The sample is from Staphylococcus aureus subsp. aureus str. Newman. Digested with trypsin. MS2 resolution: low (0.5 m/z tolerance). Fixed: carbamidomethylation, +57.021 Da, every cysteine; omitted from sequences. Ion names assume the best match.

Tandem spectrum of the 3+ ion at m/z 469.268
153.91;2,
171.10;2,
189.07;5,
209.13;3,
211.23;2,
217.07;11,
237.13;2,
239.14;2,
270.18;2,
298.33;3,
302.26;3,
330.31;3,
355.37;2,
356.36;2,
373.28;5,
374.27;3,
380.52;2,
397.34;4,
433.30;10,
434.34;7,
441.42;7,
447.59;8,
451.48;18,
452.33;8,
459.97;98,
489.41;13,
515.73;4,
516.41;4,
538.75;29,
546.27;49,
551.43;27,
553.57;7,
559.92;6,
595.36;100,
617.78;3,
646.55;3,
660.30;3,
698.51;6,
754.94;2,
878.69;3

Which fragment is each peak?
217.07 [b2] | 270.18 [y2] | 302.26 [a3] | 330.31 [b3] | 489.41 [y8 2+] | 538.75 [y9 2+] | 595.36 [y10 2+] | 878.69 [y7]

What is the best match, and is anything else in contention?
SEIVVPIFK(+8)DDK(+8)
Chance of being right: 99%
Close rivals: none found

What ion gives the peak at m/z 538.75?
You are looking at y9 2+ at m/z 538.75, which corresponds to the last 9 residues (VVPIFKDDK), charge 2+.

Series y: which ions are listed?
y2, y7, y8, y9 and y10.

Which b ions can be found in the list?
b2 and b3.